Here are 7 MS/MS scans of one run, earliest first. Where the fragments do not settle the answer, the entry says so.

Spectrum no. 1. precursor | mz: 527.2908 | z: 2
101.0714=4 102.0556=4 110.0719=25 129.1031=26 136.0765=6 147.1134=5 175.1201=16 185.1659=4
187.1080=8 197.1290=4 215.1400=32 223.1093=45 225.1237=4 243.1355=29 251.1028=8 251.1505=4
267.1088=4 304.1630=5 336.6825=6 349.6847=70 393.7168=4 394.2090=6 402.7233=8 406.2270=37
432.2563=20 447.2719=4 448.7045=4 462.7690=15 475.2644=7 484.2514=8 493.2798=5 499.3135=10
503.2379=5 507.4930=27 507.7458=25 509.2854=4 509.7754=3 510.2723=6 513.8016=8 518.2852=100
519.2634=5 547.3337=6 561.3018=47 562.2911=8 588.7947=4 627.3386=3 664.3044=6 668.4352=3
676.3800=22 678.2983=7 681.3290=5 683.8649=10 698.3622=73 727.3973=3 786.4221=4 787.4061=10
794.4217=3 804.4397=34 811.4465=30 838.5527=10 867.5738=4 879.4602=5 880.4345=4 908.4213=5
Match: ELLHEKER [very strong]
Mods: none
Theoretical neutral mass: 1052.5615 Da
Matched intensity: 58%
Termini: one end was not made by the enzyme
Ions assigned: y1 = 175.1201, y2 = 304.1630, y3 = 432.2563, y4 = 561.3018, y5 = 698.3622, y5++ = 349.6847, y6 = 811.4465, y6++ = 406.2270, y7++ = 462.7690, b2 = 243.1355, b4 = 493.2798, b7 = 879.4602, y5-NH3 = 681.3290, y6-NH3 = 794.4217, b2-H2O = 225.1237, b4-H2O = 475.2644, a1 = 102.0556, a2 = 215.1400, p-H2O++ = 518.2852, internal LH = 251.1505, internal HE = 267.1088, Imm-H = 110.0719

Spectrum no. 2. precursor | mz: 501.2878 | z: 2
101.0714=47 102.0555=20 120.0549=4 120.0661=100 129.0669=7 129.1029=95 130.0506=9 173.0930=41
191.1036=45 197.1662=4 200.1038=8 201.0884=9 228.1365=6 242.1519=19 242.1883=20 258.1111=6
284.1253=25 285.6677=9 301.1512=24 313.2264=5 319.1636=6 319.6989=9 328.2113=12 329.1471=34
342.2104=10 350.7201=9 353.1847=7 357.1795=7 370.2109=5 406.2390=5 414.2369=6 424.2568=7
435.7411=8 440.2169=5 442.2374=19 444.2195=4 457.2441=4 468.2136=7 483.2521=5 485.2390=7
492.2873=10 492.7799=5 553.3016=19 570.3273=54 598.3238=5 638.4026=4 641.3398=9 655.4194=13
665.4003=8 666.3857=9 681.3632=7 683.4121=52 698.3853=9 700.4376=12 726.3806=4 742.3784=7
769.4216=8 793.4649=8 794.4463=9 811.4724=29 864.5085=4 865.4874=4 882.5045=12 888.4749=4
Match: LKAEQIQAT [very strong]
Mods: none
Theoretical neutral mass: 1000.5553 Da
Matched intensity: 68%
Termini: one end was not made by the enzyme
Ions assigned: y1 = 120.0661, y2 = 191.1036, y3 = 319.1636, y8 = 888.4749, b2 = 242.1883, b3 = 313.2264, b5 = 570.3273, b5++ = 285.6677, b6 = 683.4121, b6++ = 342.2104, b7 = 811.4724, b7++ = 406.2390, b8 = 882.5045, y1-H2O = 102.0555, y2-H2O = 173.0930, y3-H2O = 301.1512, y4-H2O = 414.2369, y7-H2O = 742.3784, y8-H2O++ = 435.7411, b4-H2O = 424.2568, b5-NH3 = 553.3016, b6-H2O = 665.4003, b6-NH3 = 666.3857, b7-H2O = 793.4649, b7-NH3 = 794.4463, b8-NH3 = 865.4874, a6 = 655.4194, p-H2O++ = 492.2873, internal QA = 200.1038, internal AE = 201.0884, internal QI = 242.1519, internal EQ = 258.1111, internal AEQ = 329.1471, internal QIQ = 370.2109, internal KAEQ = 457.2441, Imm-Q = 101.0714

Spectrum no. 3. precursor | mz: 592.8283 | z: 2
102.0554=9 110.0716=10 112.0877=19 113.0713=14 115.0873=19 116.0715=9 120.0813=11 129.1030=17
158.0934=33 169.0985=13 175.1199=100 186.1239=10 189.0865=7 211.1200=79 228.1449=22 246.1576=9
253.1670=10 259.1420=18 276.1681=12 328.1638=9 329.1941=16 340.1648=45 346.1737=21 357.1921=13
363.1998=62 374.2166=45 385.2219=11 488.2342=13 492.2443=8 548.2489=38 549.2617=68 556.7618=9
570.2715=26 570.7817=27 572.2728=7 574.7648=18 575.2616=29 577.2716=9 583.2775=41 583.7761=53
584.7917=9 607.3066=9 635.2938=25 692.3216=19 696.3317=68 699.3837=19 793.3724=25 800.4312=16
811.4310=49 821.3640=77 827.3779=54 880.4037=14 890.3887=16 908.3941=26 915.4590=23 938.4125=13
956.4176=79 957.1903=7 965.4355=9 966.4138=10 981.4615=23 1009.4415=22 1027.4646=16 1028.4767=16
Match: LRDTPLDQAR [very strong]
Mods: none
Theoretical neutral mass: 1183.6309 Da
Matched intensity: 23%
Termini: one end was not made by the enzyme
Ions assigned: y1 = 175.1199, y2 = 246.1576, y3 = 374.2166, y6 = 699.3837, y7 = 800.4312, y8 = 915.4590, b3 = 385.2219, b7 = 811.4310, y1-NH3 = 158.0934, y2-H2O = 228.1449, y3-NH3 = 357.1921, b2-NH3 = 253.1670, Imm-R-NH3 = 112.0877

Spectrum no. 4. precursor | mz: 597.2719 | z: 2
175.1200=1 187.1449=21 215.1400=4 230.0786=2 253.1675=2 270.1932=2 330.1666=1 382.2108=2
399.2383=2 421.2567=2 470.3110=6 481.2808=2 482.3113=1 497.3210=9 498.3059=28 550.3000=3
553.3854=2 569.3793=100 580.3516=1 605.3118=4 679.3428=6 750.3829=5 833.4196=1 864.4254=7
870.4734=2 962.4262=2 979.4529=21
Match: DNMDIPTMTR [moderate]
Ions assigned: y1 = 175.1200, y5 = 605.3118, y7 = 833.4196, b2 = 230.0786

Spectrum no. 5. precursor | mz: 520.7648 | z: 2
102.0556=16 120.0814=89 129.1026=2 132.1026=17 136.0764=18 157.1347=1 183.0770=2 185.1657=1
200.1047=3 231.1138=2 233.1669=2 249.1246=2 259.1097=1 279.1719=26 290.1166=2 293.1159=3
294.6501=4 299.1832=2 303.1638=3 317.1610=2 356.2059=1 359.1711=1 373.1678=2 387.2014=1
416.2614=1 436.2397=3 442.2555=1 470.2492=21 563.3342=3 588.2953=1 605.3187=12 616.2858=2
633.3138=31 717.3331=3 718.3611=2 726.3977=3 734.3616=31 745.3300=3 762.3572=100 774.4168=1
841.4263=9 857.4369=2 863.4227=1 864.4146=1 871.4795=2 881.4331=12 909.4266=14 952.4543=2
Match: AQDYFQRL [moderate]
Ions assigned: y1 = 132.1026, y3 = 416.2614, y4 = 563.3342, y5 = 726.3977, y6 = 841.4263, b2 = 200.1047, b7 = 909.4266, y7-NH3 = 952.4543, b2-NH3 = 183.0770, a7 = 881.4331, Imm-F = 120.0814, Imm-Y = 136.0764

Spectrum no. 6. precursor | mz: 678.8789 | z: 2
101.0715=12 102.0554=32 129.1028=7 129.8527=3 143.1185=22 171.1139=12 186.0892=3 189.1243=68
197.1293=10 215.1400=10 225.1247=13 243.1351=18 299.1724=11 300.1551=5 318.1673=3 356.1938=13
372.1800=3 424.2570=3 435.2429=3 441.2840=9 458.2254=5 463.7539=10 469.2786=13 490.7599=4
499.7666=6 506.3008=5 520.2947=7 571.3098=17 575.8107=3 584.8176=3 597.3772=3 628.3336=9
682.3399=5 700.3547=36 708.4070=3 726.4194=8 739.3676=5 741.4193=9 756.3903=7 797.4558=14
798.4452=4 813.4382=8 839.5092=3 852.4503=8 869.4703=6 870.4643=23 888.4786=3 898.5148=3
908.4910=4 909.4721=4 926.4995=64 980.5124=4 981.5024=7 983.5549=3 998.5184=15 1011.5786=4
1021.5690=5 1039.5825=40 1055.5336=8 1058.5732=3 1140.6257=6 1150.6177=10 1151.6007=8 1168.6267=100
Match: GIQGIKEAELEIG [very strong]
Mods: none
Theoretical neutral mass: 1355.7296 Da
Matched intensity: 74%
Termini: one end was not made by the enzyme
Ions assigned: y2 = 189.1243, y3 = 318.1673, y8 = 888.4786, y10 = 1058.5732, b2 = 171.1139, b3 = 299.1724, b4 = 356.1938, b5 = 469.2786, b6 = 597.3772, b7 = 726.4194, b8 = 797.4558, b9 = 926.4995, b9++ = 463.7539, b10 = 1039.5825, b10++ = 520.2947, b11 = 1168.6267, b11++ = 584.8176, y3-H2O = 300.1551, y8-H2O = 870.4643, y9-H2O = 983.5549, b7-H2O = 708.4070, b9-H2O = 908.4910, b9-NH3 = 909.4721, b10-H2O = 1021.5690, b11-H2O = 1150.6177, b11-NH3 = 1151.6007, b11-H2O++ = 575.8107, a2 = 143.1185, a5 = 441.2840, a11 = 1140.6257, internal QG = 186.0892, internal EL-CO = 215.1400, internal EL-H2O = 225.1247, internal EL = 243.1351, internal ELE = 372.1800, internal KEAE = 458.2254, Imm-Q = 101.0715, Imm-E = 102.0554

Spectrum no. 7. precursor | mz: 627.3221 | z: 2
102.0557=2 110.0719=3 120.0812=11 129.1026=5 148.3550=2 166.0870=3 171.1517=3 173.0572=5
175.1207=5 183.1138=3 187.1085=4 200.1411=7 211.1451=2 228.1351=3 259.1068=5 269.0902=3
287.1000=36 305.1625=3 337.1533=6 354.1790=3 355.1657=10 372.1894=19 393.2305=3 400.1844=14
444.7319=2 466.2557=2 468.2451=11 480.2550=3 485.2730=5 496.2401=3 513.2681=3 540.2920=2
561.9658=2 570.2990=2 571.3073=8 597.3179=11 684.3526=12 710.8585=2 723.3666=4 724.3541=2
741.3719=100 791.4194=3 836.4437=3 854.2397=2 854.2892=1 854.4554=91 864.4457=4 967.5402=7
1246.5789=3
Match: GDNILGSGFAFR [very strong]
Mods: none
Theoretical neutral mass: 1252.6200 Da
Matched intensity: 80%
Termini: one end was not made by the enzyme
Ions assigned: y1 = 175.1207, y3 = 393.2305, y4 = 540.2920, y5 = 597.3179, y6 = 684.3526, y7 = 741.3719, y8 = 854.4554, y9 = 967.5402, b2 = 173.0572, b3 = 287.1000, b4 = 400.1844, b5 = 513.2681, b6 = 570.2990, y2-NH3 = 305.1625, y7-H2O = 723.3666, y7-NH3 = 724.3541, y8-H2O = 836.4437, b3-H2O = 269.0902, b5-NH3 = 496.2401, a3 = 259.1068, a4 = 372.1894, a5 = 485.2730, internal NI-CO = 200.1411, internal NI = 228.1351, Imm-F = 120.0812

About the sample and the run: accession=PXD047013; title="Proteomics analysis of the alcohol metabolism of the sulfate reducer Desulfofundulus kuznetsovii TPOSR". Organism: Desulfofundulus sp. TPOSR. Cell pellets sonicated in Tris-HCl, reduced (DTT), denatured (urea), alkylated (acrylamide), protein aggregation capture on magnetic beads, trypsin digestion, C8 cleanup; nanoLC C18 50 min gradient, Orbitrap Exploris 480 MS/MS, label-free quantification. Conditions of this sample: strain: TPOSR (DSM 110707); genome: GCF_011393055.1; material: cells; time: mid-exponential phase. Proteins were subjected to digestion with trypsin. Note that the data were acquired on Orbitrap Exploris 480 with HCD fragmentation.